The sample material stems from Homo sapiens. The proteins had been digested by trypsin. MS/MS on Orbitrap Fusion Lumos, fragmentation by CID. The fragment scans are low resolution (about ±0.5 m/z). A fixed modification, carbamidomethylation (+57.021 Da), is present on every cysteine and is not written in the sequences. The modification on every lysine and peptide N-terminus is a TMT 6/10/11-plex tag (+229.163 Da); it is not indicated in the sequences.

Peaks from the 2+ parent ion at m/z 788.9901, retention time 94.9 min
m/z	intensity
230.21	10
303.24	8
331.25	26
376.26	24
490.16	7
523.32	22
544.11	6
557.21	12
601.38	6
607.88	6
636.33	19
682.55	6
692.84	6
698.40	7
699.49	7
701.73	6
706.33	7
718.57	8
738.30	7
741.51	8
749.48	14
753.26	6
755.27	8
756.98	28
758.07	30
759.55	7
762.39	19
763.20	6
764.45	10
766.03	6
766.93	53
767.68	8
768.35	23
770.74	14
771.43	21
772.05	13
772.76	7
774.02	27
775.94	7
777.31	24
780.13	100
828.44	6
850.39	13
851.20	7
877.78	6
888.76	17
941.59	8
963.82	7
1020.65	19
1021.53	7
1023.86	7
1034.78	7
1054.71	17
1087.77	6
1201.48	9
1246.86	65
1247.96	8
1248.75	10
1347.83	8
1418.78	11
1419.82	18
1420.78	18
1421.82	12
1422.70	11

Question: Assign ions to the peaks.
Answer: a1+ = 303.24 | b1+ = 331.25 | y1+ = 376.26 | y2+ = 523.32 | b3+ = 557.21 | y3+ = 636.33 | a5+ = 699.49 | y4+ = 749.48 | parent-H2O++ = 780.13 | b6+ = 828.44 | y5+ = 850.39 | y5+ M+1 = 851.20 | b7+ = 941.59 | y6+ = 963.82 | y7+ = 1020.65 | y7+ M+1 = 1021.53 | b8+ = 1054.71 | b9+ = 1201.48 | y9+ = 1246.86 | y9+ M+1 = 1247.96

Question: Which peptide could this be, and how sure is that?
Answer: TPEGLTLLFK
Confidence in the match: confident
Other candidates: none in contention

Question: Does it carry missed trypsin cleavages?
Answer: None present.

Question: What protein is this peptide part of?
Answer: Dopamine beta-hydroxylase (DBH, P09172), residues 139 to 148.

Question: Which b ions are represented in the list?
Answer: b1, b3, b6, b7, b8 and b9.

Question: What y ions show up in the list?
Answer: y1, y2, y3, y4, y5, y6, y7 and y9.